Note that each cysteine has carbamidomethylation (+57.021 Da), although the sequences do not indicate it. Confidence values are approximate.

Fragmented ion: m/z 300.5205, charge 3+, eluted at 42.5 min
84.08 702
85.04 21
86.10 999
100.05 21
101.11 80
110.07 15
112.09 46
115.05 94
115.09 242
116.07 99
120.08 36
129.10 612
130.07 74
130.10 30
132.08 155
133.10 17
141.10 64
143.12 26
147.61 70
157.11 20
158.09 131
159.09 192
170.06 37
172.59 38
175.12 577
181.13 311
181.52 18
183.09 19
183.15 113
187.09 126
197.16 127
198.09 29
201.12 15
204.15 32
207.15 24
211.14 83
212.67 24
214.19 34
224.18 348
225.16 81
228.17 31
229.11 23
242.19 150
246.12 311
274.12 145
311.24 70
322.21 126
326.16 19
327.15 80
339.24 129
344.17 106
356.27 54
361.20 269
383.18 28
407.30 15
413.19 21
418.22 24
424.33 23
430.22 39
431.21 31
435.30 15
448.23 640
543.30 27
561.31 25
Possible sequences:
1. KLPISWR (prob. 0.50)
2. KLPLSWR (prob. 0.50)
Leucine and isoleucine cannot be told apart here.
Precursor neutral mass: 898.540 Da
Assigned peaks, assuming the first: immonium K-NH3 (84.08) | immonium L/I (86.10) | a1 (101.11) | immonium R-NH3 (112.09) | y1-H2O (157.11) | y1-NH3 (158.09) | immonium W (159.09) | y2-NH3^2+ (172.59) | y1 (175.12) | int. LP-CO (183.15) | int. IS (201.12) | int. LP (211.14) | a2 (214.19) | b2-H2O (224.18) | b2-NH3 (225.16) | b2 (242.19) | int. SW-CO (246.12) | int. SW (274.12) | a3 (311.24) | b3-NH3 (322.21) | b3 (339.24) | y2-NH3 (344.17) | y2 (361.20) | y3-H2O (430.22) | y3-NH3 (431.21) | b4-NH3 (435.30) | y3 (448.23) | y4-H2O (543.30) | y4 (561.31)

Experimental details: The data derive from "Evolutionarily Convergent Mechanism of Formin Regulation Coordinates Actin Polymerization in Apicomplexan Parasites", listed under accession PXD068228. The sample comes from Toxoplasma gondii ME49. Bead-bound proteins boiled in reducing buffer, partly separated on 12% Bis-Tris gel, Coomassie-stained, excised, reduced, alkylated, trypsin-digested in gel; 2 h C18 nanoLC on Orbitrap Eclipse, data-dependent HCD MS2. Sample conditions: strain: ME49; extract: in-gel tryptic digest. Digestion enzyme: trypsin. Mass spectrometer used: Orbitrap Eclipse.